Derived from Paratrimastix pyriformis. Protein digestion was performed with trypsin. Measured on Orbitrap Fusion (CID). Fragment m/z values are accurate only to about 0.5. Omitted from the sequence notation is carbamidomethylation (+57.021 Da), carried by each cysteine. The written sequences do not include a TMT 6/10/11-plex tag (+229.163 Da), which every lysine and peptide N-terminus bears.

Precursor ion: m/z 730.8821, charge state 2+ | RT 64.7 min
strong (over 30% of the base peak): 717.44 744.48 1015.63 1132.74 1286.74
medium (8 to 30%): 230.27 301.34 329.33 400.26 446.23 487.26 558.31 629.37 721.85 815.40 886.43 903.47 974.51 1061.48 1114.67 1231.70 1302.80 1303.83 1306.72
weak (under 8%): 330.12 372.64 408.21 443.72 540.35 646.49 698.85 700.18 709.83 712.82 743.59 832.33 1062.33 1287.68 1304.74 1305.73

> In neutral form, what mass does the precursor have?
The neutral mass is 1459.750 Da, from (m/z − 1.00728) × 2.

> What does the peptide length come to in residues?
The peptide is 13 residues long.

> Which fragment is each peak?
446.23 y4
646.49 y6 +AE
717.44 y7 +A
832.33 y8 +D
903.47 y9 +A
974.51 y10 +A
1061.48 y11 +S
1132.74 y12 +A
329.33 b1 +V
400.26 b2 +A
487.26 b3 +S
558.31 b4 +A
629.37 b5 +A
744.48 b6 +D
815.40 b7 +A
1015.63 b9 +AE
1114.67 b10 +V
1286.74 b12 +GD
700.18 y7-17
540.35 b4-18
301.34 a1
886.43 b8 or y9-17
721.85 parent-18(2+)
1062.33 y11 iso1
1287.68 b12 iso1

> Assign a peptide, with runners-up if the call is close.
1. VASAADAAEVGDR | almost certain

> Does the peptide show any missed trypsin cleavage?
Zero missed sites.

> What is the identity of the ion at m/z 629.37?
m/z 629.37 is due to b5, that is, the first 5 residues (VASAA), charge 1+.

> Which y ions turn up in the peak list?
y4, y6, y7, y8, y9, y10, y11 and y12.